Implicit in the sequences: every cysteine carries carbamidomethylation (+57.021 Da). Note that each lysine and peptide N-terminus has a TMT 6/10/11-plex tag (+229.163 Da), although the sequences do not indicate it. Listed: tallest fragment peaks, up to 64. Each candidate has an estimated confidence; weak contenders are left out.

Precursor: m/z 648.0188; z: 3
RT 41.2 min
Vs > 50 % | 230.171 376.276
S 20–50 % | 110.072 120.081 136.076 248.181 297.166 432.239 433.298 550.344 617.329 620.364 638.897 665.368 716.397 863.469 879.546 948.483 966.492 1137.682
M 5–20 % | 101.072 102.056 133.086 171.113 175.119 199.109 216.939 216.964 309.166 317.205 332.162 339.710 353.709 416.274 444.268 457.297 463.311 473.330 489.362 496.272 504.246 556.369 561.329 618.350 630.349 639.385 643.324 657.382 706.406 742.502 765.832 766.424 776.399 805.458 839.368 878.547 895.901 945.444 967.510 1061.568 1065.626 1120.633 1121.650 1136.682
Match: NCLVYSIPTN(+0.98)SSK
Probability correct: 99%
Modified residues: deamidation on N10; Monoisotopic mass: 1941.0283 Da; Precursor mass error: +3.2 ppm; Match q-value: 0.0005; Protein: Centromere/kinetochore protein zw10 homolog (Zw10, Q4V8C2); Stretches of unproven order: N1-C2, Y5-S6
Fragment ions: 136.08 is imm(Y); 230.17 is cleaved tag; 376.28 is y(1); 432.24 is y(6) 2+; 463.31 is y(2); 504.25 is b(2); 550.34 is y(3); 617.33 is b(3); 665.37 is y(4); 716.40 is b(4); 766.42 is y(5); 863.47 is y(6); 948.48 is b(6)-H2O; 966.49 is b(6); 1061.57 is b(7)-H2O

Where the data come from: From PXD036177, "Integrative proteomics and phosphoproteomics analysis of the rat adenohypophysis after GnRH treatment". The sample was prepared from Rattus norvegicus. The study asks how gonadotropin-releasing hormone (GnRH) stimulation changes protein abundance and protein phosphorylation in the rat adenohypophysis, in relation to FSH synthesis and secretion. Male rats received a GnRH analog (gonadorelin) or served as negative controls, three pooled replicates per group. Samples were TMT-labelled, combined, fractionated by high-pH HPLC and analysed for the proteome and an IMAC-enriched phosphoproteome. Proteolysis: trypsin. Run on Q Exactive HF, fragmented with HCD.